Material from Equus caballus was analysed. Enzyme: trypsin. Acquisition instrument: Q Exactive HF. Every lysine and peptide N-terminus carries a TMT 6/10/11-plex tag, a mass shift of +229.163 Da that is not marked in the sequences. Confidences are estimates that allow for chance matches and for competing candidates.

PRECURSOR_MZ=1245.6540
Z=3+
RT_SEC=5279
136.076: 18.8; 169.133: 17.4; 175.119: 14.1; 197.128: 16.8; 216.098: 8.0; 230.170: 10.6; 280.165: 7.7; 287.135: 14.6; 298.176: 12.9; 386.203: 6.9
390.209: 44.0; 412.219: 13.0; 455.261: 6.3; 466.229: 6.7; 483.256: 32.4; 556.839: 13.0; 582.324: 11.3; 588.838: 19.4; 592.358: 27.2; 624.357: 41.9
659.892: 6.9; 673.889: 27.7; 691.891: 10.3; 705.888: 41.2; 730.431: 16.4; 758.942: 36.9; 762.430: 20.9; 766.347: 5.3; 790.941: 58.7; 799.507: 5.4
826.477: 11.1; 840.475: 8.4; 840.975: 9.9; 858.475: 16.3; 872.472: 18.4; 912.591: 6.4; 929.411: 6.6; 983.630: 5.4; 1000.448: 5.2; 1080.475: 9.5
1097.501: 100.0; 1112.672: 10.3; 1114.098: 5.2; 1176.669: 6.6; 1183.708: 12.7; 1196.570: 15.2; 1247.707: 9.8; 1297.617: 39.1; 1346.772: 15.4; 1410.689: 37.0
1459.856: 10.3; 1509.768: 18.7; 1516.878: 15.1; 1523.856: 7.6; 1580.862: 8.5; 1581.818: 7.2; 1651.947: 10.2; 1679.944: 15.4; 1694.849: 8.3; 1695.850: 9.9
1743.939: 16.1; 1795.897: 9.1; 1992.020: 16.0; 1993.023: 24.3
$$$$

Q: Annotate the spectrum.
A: 136.076 = Imm-Y, 169.133 = internal-PV-CO, 175.119 = y1, 197.128 = internal-PV, 216.098 = internal-TN, 230.170 = intact tag, 280.165 = internal-PVT-H2O, 287.135 = internal-TNA, 298.176 = internal-PVT, 386.203 = internal-VTNA, 390.209 = y3, 412.219 = internal-PVTN, 483.256 = internal-PVTNA, 582.324 = internal-PVTNAV, 588.838 = b6++, 624.357 = b7++, 705.888 = b8++, 762.430 = b9++, 766.347 = y6, 790.941 = b10++, 799.507 = b3-CH4SO, 872.472 = b11++, 912.591 = b4-CH4SO, 929.411 = y7, 983.630 = b5-CH4SO, 1000.448 = y8, 1080.475 = y9-NH3, 1097.501 = y9, 1112.672 = b6-CH4SO, 1176.669 = b6, 1183.708 = b7-CH4SO, 1196.570 = y10, 1247.707 = b7, 1297.617 = y11, 1346.772 = b8-CH4SO, 1410.689 = y12, 1459.856 = b9-CH4SO, 1509.768 = y13, 1516.878 = b10-CH4SO, 1523.856 = b9, 1580.862 = b10, 1679.944 = b11-CH4SO, 1694.849 = y15, 1695.850 = y15 isotope, 1743.939 = b11, 1795.897 = y16, 1992.020 = y18, 1993.023 = y18 isotope

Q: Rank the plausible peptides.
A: M(+15.99)KEIAEAYLGYPVTNAVITVPAYFNDSQR, probability 0.99